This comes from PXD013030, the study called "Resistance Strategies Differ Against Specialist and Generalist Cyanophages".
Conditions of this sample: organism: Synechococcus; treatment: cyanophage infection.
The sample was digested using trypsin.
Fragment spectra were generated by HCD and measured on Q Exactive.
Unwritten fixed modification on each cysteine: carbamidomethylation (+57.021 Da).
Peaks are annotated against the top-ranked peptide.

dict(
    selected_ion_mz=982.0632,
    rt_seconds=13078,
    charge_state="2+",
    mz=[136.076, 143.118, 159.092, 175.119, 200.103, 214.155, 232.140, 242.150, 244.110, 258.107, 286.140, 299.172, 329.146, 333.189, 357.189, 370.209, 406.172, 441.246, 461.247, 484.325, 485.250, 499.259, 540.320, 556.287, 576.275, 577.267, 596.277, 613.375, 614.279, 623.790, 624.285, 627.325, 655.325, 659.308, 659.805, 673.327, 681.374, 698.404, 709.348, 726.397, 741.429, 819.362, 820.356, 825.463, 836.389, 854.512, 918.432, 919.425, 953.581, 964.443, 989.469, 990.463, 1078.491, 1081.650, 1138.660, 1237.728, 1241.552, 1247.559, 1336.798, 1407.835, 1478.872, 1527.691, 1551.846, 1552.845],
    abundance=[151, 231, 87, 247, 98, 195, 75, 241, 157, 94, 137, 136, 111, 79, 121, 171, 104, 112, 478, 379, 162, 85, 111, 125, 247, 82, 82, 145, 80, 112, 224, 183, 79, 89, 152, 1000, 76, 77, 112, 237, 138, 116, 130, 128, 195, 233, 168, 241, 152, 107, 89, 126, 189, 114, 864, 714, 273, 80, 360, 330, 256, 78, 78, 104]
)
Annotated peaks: {"imm(W)": 159.09, "y1": 175.12, "internal QA": 200.10, "internal LQ-CO": 214.16, "internal LQ": 242.15, "b2": 244.11, "internal QE": 258.11, "internal GLQ": 299.17, "b3": 357.19, "internal GLQA": 370.21, "y4": 484.33, "b4": 485.25, "b5": 556.29, "y5": 613.38, "b6": 627.33, "a7": 698.40, "b7": 726.40, "y6": 741.43, "b8": 825.46, "y7": 854.51, "y8": 953.58, "y9": 1081.65, "y10": 1138.66, "y11": 1237.73, "y12": 1336.80, "y13": 1407.84, "y14": 1478.87}
Rank 1: WGLQAAVVGQVLQEPLVR
Estimated probability: 0.99
Mods: none
Formula: C90H147N25O24
Mass error: +3.4 ppm
Matched intensity: 51%
Bond coverage: 14 of 17
Neutral mass: 1962.112 Da
Residues whose order the peaks leave open: W1-G2, P15-V17